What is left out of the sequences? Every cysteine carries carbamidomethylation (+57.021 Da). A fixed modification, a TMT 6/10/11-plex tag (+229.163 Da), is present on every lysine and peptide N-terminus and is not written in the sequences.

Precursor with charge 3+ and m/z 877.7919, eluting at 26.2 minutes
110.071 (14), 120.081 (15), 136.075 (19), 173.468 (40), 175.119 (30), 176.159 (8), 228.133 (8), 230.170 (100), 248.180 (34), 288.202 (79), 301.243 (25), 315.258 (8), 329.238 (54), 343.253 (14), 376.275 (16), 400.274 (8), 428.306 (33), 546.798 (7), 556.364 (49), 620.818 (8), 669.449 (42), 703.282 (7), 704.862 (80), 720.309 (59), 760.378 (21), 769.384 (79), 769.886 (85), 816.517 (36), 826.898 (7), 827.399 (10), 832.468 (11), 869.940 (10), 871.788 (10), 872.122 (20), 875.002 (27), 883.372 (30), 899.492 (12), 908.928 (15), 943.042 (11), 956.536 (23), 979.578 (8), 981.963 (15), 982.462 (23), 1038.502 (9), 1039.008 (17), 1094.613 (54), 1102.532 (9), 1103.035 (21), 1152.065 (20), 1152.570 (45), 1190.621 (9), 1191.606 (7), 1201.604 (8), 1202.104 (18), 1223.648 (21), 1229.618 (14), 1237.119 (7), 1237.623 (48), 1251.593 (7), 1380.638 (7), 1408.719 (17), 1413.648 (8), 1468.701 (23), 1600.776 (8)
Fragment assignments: immonium F (120.081), immonium Y (136.075), y1 (175.119), internal VQ (228.133), whole tag (230.170), a1 (301.243), b1 (329.238), b2 (428.306), b3 (556.364), y9^2 (620.818), b4 (669.449), y7-NH3 (703.282), y11^2 (704.862), y7 (720.309), y12-H2O^2 (760.378), y12^2 (769.384), y12^2 iso1 (769.886), b5 (816.517), y13^2 (826.898), y13^2 iso1 (827.399), prec-H2O^3 (871.788), prec-NH3^3 (872.122), b11^2 (875.002), y8 (883.372), b12^2 (956.536), b6 (979.578), y15^2 (981.963), y15^2 iso1 (982.462), y16^2 (1038.502), y16^2 iso1 (1039.008), b7 (1094.613), y17^2 (1102.532), y17^2 iso1 (1103.035), y18^2 (1152.065), y18^2 iso1 (1152.570), b8 (1223.648), y11 (1408.719)
Call: VVQLFYDEPAKYPGCSGSR
Estimated confidence: 0.99
PTMs: only the fixed ones | Elemental formula: C113[13C]8H185N27[15N]2O34S | Calculated mass: 2630.3569 Da | Precursor error: -1.1 ppm | Bond coverage: 12 of 18 | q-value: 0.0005 | Source protein: Putative oxysterol binding protein (CTHT_0051110, G0SDA8) | Protein positions: 1965-1983 | Measured neutral mass: 2630.354 Da

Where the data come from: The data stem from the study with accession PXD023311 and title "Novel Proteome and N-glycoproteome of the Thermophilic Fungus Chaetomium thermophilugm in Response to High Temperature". Source organism: Thermochaetoides thermophila. Recorded for this sample: strain: CGMCC 3.17990; material: mycelium; medium: CCM medium; time: 3 days growth; temperature: 30, 50 and 55 °C mixed in one TMT set; fraction: 16. The digest was prepared with trypsin. Setup: Q Exactive Plus, HCD.